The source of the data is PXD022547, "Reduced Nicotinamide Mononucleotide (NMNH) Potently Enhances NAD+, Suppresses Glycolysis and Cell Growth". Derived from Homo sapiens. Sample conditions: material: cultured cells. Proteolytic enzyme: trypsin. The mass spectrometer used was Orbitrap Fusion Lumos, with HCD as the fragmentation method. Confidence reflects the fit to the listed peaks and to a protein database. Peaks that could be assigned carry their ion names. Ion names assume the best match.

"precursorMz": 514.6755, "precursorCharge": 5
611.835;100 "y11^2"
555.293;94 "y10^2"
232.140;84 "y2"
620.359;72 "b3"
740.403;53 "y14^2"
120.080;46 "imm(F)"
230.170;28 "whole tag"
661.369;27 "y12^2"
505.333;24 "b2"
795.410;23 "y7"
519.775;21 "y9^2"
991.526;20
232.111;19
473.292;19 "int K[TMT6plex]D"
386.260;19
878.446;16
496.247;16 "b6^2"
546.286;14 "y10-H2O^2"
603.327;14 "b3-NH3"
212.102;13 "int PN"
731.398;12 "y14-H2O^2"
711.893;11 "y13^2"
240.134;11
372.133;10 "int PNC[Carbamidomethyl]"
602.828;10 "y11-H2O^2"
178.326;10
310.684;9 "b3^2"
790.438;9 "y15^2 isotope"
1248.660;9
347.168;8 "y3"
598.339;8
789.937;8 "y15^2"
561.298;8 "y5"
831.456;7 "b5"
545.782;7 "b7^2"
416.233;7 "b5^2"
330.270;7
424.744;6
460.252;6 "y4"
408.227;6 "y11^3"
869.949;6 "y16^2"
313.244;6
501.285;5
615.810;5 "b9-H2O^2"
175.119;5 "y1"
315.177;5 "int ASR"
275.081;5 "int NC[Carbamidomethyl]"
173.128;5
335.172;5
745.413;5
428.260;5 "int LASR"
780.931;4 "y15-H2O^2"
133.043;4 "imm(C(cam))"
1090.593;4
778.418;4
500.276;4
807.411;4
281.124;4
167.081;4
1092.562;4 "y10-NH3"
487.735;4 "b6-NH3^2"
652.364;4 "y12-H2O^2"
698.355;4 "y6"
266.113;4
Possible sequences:
  FK[TMT6plex]DPNC[Carbamidomethyl]VGTVLASRPHTLDGR [secure, 99%]
Modifications: a TMT 6/10/11-plex tag on K2 and carbamidomethylation on C6; Chemical formula: C108[13C]4H182N33[15N]O33S; Share of listed intensity explained: 82%; Cleavages seen: 17 of 20; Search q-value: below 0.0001; Source protein: DAZ-associated protein 1 (DAZAP1, Q96EP5); Location: 58-78; Protein's organism: Homo sapiens; Residues the ladder does not order: F1-K2, P4-N5, S13-R14